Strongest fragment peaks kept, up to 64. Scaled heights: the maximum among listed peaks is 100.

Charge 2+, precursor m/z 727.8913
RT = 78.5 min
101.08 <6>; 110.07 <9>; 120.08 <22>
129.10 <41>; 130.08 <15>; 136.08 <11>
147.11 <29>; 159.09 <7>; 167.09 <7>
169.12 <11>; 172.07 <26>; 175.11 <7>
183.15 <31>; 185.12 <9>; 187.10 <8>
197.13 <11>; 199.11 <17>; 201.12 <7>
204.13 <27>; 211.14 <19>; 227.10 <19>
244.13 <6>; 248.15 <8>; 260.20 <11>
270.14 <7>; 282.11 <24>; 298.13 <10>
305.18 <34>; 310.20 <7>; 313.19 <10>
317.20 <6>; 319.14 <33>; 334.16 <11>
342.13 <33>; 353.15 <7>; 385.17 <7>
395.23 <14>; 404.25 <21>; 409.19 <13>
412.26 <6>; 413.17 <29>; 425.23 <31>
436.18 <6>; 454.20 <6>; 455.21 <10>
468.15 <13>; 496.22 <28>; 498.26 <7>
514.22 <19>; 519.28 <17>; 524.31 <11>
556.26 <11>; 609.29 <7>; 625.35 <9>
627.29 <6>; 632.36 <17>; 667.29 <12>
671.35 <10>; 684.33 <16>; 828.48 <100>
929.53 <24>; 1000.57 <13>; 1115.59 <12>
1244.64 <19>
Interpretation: [+42.0106]-LPSDATPVLDVTGK (confidence 99%)
Mods: acetylation on the N-terminus
Chemical formula: C64H107N15O23
Calculated mass: 1453.7664 Da
Explained intensity: 32%
Cleavages seen: 10 of 13
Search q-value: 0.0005
Observed mass: 1453.768 Da
Order not shown by the fragments: L1-S3, P7-V8
What each peak is: [(147.11, "y1+"), (204.13, "y2+"), (305.18, "y3+"), (385.17, "internal DATP"), (404.25, "y4+"), (455.21, "b4+"), (519.28, "y5+"), (524.31, "internal PVLDV"), (609.29, "b6-H2O+"), (625.35, "internal PVLDVT"), (632.36, "y6+"), (828.48, "y8+"), (929.53, "y9+"), (1000.57, "y10+"), (1115.59, "y11+")]

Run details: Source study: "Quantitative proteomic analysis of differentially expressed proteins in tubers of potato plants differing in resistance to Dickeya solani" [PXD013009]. Derived from Solanum tuberosum. The sample: material: tuber tissue. Proteins were subjected to digestion with trypsin. MS used: Q Exactive.